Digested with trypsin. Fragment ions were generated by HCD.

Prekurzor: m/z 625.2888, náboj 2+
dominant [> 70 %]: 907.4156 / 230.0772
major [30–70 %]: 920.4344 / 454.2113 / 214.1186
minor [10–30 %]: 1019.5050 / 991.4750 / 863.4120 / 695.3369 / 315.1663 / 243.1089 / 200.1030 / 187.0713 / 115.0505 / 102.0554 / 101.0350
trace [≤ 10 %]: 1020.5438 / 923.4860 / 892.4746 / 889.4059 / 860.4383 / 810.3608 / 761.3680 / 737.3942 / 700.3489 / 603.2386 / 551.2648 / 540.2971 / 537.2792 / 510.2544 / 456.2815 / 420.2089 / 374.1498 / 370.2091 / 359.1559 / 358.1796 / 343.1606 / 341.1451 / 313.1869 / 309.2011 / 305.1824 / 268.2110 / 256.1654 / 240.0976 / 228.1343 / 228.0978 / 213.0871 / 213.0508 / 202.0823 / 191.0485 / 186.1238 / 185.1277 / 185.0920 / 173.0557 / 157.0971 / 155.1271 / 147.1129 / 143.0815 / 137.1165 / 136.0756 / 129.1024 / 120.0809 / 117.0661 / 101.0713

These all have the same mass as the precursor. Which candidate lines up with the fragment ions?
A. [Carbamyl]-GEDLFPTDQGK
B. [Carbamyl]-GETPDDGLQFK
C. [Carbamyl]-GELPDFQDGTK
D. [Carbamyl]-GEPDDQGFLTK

Option: C; peptide: [Carbamyl]-GELPDFQDGTK.

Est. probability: 99%
Fragment matches: [(101.04, "b1"), (101.07, "immonium Q"), (102.06, "immonium E"), (120.08, "immonium F"), (129.10, "y1-H2O"), (147.11, "y1"), (173.06, "int DG"), (185.09, "int PD-CO"), (202.08, "a2"), (213.09, "int PD"), (230.08, "b2"), (305.18, "y3"), (315.17, "a3"), (343.16, "b3"), (420.21, "y4"), (454.21, "y8++"), (603.24, "int PDFQD"), (695.34, "y6"), (810.36, "y7"), (889.41, "y8-H2O"), (907.42, "y8")]